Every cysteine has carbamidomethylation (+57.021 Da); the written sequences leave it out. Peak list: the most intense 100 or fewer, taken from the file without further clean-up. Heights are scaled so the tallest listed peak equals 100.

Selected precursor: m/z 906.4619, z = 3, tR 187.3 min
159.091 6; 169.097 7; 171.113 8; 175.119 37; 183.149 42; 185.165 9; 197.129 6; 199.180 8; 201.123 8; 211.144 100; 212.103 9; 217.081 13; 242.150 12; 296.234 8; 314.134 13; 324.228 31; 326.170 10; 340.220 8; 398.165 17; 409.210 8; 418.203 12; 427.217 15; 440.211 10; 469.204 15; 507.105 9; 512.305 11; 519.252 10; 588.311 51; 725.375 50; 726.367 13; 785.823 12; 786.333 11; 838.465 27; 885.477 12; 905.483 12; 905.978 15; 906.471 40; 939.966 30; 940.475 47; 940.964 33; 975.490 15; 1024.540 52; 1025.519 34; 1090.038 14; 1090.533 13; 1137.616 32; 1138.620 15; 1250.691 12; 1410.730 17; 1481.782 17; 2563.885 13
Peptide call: SEPLILDAPNADACIIWLHGLGADR 99%
Mass error: -0.2 ppm
Intensity explained: 69%
Fragment annotation:
- 159.091: W immonium
- 169.097: AP internal
- 171.113: GL internal
- 175.119: y1
- 183.149: PL-CO internal
- 211.144: PL internal
- 212.103: PN internal
- 217.081: b2
- 242.150: LGA internal
- 314.134: b3
- 324.228: PLI internal
- 398.165: DAPN internal
- 409.210: b4-H2O
- 418.203: y4
- 427.217: b4
- 469.204: PNADA internal
- 588.311: y6
- 725.375: y7
- 838.465: y8
- 939.966: y17(2+)
- 940.475: y17(2+) M+1
- 975.490: y18(2+)
- 1024.540: y9
- 1137.616: y10
- 1138.620: y10 M+1
- 1250.691: y11
- 1410.730: y12
- 1481.782: y13

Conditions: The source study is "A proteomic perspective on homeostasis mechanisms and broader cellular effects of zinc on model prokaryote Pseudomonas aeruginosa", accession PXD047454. The sample was taken from Pseudomonas aeruginosa PAO1. Recorded for this sample: material: cells; medium: M9 minimal medium; time: 16 h (mid-log phase). The sample was digested using trypsin. The data come from Q Exactive.